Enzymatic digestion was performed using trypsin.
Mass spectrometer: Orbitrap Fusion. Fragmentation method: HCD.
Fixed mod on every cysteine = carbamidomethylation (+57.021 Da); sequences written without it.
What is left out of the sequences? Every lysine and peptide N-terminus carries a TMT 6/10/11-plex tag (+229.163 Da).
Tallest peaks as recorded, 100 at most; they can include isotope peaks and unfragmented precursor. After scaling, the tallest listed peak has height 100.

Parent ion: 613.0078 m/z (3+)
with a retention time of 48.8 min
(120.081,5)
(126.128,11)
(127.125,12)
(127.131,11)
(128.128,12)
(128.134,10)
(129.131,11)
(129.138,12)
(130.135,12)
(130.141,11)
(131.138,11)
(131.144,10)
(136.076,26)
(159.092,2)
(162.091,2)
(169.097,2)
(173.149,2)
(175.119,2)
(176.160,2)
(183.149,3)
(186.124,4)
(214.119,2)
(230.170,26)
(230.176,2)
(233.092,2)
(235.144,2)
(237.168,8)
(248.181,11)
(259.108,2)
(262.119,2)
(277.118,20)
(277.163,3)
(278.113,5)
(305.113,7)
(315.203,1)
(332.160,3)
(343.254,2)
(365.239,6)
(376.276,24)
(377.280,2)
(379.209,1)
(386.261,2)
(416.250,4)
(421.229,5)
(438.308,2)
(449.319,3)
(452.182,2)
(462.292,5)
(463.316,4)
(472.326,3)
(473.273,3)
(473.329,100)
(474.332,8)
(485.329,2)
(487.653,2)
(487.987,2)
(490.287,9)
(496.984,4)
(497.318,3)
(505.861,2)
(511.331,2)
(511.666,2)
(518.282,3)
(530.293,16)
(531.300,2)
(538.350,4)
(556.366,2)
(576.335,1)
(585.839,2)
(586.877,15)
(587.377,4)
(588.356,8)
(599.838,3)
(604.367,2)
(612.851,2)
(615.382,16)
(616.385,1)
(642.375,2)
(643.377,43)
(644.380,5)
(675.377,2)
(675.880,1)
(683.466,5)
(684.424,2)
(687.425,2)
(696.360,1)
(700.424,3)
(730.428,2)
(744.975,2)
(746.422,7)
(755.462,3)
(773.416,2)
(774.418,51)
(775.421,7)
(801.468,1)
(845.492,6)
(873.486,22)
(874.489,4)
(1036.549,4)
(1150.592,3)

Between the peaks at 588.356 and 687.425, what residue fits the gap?
Gap 99.069: valine (V), residue mass 99.068.

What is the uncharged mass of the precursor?
1836.002 Da = 3 × (m/z − 1.00728).

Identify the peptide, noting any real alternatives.
WGGIMVYNVDPK
Posterior probability: 99%

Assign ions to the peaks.
126.128 reporter ion; 127.125 reporter ion; 127.131 reporter ion; 128.128 reporter ion; 128.134 reporter ion; 129.131 reporter ion; 129.138 reporter ion; 130.135 reporter ion; 130.141 reporter ion; 131.138 reporter ion; 131.144 reporter ion; 136.076 Imm-Y; 159.092 Imm-W; 186.124 int(NV-CO); 214.119 int(NV); 230.170 cleaved tag; 237.168 y2 2+; 278.113 int(YN); 376.276 y1; 377.280 y1 13C; 416.250 b1; 473.273 b2; 473.329 y2; 474.332 y2 13C; 530.293 b3; 531.300 b3 13C; 588.356 y3; 615.382 a4; 616.385 a4 13C; 643.377 b4; 644.380 b4 13C; 687.425 y4; 746.422 a5; 774.418 b5; 775.421 b5 13C; 801.468 y5; 845.492 a6; 873.486 b6; 874.489 b6 13C; 1036.549 b7; 1150.592 b8

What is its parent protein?
GPI-anchor transamidase component PIGS (Pigs, Q5XI31), residues 356 to 367.